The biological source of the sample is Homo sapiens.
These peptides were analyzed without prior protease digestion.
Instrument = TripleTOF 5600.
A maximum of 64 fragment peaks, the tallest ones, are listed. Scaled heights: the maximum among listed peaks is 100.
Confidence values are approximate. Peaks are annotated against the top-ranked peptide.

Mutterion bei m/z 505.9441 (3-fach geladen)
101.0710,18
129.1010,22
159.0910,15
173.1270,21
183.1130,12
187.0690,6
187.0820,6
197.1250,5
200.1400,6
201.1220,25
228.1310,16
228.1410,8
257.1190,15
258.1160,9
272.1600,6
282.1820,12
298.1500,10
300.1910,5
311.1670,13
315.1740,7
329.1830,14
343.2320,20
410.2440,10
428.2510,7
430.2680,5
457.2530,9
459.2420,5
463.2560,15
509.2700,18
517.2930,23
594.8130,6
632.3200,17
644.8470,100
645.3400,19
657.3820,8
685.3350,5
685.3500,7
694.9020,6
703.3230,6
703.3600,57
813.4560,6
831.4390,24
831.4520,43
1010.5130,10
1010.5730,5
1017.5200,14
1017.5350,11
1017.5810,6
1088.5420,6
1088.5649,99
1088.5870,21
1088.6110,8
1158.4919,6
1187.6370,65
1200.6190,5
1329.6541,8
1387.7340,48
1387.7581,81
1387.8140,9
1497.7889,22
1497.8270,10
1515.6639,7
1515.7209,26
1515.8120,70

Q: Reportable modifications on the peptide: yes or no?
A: No, nothing to report.

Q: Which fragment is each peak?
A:
| m/z | ion |
|---|---|
| 343.23 | y3 +PVK |
| 430.27 | y4 +S |
| 517.29 | y5 +S |
| 632.32 | y6 +D |
| 703.36 | y7 +A |
| 831.45 | y8 +K |
| 1017.54 | y9 +W |
| 509.27 | y9(2+) |
| 1088.56 | y10 +A |
| 1187.64 | y11 +V |
| 644.85 | y12(2+) +T |
| 1387.76 | y13 +V |
| 463.26 | y13(3+) |
| 228.13 | b3 +GAV |
| 329.18 | b4 +T |
| 428.25 | b5 +V |
| 813.46 | b8 +AWK |
| 685.35 | b14(2+) |
| 129.10 | y1-H2O |
| 311.17 | b4-H2O |
| 410.24 | b5-H2O |
| 101.07 | a2 |
| 200.14 | a3 |
| 1515.81 | parent |
| 173.13 | int(VT-CO) |
| 183.11 | int(VT-H2O) |
| 187.07 | int(AD) |
| 201.12 | int(VT) |
| 272.16 | int(AVT) |
| 282.18 | int(VTV-H2O) |
| 300.19 | int(VTV) |
| 457.25 | int(AWKA) |
| 159.09 | imm. W |

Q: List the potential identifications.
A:
- GAVTVAWKADSSPVK (99%)